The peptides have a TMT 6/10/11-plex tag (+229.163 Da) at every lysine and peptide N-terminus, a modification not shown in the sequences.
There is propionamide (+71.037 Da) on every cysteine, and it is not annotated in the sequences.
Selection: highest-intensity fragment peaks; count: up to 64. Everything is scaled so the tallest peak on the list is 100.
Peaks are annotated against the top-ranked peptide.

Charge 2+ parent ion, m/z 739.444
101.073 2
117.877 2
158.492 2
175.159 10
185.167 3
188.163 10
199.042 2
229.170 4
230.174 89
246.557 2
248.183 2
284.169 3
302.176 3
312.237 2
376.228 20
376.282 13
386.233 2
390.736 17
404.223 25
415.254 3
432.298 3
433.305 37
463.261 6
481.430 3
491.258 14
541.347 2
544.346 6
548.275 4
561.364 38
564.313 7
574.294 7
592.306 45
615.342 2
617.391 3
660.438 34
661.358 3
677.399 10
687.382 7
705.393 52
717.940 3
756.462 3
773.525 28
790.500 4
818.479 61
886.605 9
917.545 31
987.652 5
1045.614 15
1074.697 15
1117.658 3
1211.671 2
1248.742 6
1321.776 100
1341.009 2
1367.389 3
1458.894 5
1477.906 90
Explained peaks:
- 376.28: y1
- 433.31: y2
- 561.36: y3
- 660.44: y4
- 773.53: y5
- 886.61: y6
- 987.65: y7
- 1074.70: y8
- 404.22: b1
- 491.26: b2
- 592.31: b3
- 705.39: b4
- 818.48: b5
- 917.55: b6
- 1045.61: b7
- 574.29: b3-H2O
- 687.38: b4-H2O
- 376.23: a1
- 463.26: a2
- 564.31: a3
- 677.40: a4
- 1477.91: precursor
- 302.18: internal-STI
- 101.07: imm. Q
- 230.17: tag ion
Possible identities:
#1 CSTILVQGK [0.99]
Modifications: only the fixed ones | Chemical formula: C59[13C]8H118N14[15N]2O18S | Theoretical neutral mass: 1476.8740 Da | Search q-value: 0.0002 | Protein match: Sodium/potassium-transporting ATPase subunit alpha-2 (Atp1a2, Q6PIE5) | Location: 515-523 | Taxon: Mus musculus | Measured neutral mass: 1476.873 Da | Order not shown by the fragments: none

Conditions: The sample material stems from Mus musculus. Experimental condition: material: brain myelin; mixed conditions: wild type and FA2H knockout at 6, 13 and 17 months. Digest: trypsin. The mass spectrometer used for acquisition was LTQ Orbitrap Velos. Processing: isotope clusters collapsed and converted to charge 1; other peaks left as measured.